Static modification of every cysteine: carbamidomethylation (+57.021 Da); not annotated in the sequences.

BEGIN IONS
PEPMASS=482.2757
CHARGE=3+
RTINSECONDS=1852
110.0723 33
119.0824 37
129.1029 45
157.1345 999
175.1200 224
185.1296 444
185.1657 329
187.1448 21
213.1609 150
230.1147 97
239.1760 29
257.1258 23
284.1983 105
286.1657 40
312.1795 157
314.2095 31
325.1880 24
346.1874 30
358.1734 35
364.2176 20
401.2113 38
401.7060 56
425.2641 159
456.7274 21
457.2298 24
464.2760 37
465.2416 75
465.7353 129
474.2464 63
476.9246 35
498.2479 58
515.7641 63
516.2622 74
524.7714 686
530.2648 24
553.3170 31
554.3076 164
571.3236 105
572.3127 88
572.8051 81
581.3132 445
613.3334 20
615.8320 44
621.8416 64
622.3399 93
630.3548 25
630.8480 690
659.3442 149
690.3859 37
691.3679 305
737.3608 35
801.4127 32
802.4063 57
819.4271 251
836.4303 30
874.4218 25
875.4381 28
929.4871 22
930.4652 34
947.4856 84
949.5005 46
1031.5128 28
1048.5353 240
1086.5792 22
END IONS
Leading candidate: AIVITQQHQ[+0.9840]IHR
How sure: 99%
Lower-ranked matches: none
Modified residues: deamidation on Q9; Chemical formula: C63H105N21O18; Monoisotopic mass: 1443.7946 Da; Backbone bonds with an ion: 10 of 11; Source protein: Nuclear receptor coactivator 5 (NCOA5, Q9HCD5); Position in protein: 253-264; Species: Homo sapiens; Observed mass: 1443.805 Da; Stretches of unproven order: A1-I2
Peak identities:
110.0723	H immonium
157.1345	a2
175.1200	y1
185.1296	b2
185.1657	internal-IV-CO
213.1609	internal-IV
230.1147	internal-TQ
257.1258	internal-QQ
284.1983	b3
312.1795	y2
314.2095	internal-VIT
346.1874	y5++
358.1734	internal-TQQ
401.7060	y6-NH3++
425.2641	y3
465.7353	y7-NH3++
474.2464	y7++
515.7641	y8-H2O++
516.2622	y8-NH3++
524.7714	y8++
554.3076	y4
572.3127	y9-H2O++
572.8051	y9-NH3++
581.3132	y9++
621.8416	y10-H2O++
622.3399	y10-NH3++
630.8480	y10++
691.3679	y5
802.4063	y6-NH3
819.4271	y6
930.4652	y7-NH3
947.4856	y7
1031.5128	y8-NH3
1048.5353	y8

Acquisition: The sample was prepared from Homo sapiens. Peptides were fragmented with HCD.